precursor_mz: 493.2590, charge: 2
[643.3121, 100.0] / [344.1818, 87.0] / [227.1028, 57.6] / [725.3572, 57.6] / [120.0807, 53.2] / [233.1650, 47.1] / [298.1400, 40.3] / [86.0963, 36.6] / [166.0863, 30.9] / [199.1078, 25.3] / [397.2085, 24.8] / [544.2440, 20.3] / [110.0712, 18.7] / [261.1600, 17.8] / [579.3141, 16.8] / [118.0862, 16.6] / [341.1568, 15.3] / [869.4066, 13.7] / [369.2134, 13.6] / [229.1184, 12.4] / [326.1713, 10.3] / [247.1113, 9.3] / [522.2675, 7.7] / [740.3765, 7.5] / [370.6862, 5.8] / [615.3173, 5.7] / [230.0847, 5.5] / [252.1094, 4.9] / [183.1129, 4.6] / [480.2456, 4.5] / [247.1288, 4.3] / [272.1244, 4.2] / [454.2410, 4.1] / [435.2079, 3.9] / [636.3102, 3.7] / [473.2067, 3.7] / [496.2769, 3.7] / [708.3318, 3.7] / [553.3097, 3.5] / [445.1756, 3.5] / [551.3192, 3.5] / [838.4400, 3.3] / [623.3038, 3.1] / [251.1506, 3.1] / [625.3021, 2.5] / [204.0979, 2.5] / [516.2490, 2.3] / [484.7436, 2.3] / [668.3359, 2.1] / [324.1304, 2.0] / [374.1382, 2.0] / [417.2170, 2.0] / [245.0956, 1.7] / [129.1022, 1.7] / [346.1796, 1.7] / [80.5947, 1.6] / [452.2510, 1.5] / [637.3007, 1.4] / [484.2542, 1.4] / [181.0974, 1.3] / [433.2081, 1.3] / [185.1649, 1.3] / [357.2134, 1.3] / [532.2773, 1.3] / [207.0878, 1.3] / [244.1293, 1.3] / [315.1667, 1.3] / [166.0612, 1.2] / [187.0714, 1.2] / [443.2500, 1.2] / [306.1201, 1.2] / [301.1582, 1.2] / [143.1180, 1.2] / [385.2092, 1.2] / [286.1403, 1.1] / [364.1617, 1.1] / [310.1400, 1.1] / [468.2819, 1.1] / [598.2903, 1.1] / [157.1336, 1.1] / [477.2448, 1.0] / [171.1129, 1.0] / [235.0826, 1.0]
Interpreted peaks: y2 (204.0979), y3 (341.1568), y4 (454.2410), y5 (553.3097), y6 (668.3359), y7 (725.3572), y8 (838.4400), b2 (261.1600), b4 (433.2081), b5 (532.2773), y2-NH3 (187.0714), y3-NH3 (324.1304), y7-NH3 (708.3318), a2 (233.1650), prec-H2O^2 (484.2542), prec-NH3^2 (484.7436), GDV internal (272.1244), IGD internal (286.1403), IGDV internal (385.2092), imm. L/I (86.0963), imm. H (110.0712), imm. F (120.0807)
Hits:
- FIGDVIHNA (99%)
Mods: none
Chemical formula: C45H68N12O13
Precursor mass error: +0.6 ppm
Share of listed intensity explained: 32%
Backbone bonds with an ion: 7 of 8
Organism: Homo sapiens
Order not shown by the fragments: N8-A9

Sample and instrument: The sample originates from Homo sapiens. Sample details: run type: fraction series; strain: SK-N-MC expressing HLA-A*02:01; material: cells; health: Ewing sarcoma; treatment: interferon gamma; dose: 100 IU/mL; time: 24 h; extract: HLA class I peptides (bb7.2 immunoprecipitation); fraction: 8. Digestion: none; peptides measured without protease treatment. The spectra come from Orbitrap Fusion, and fragmentation was by HCD.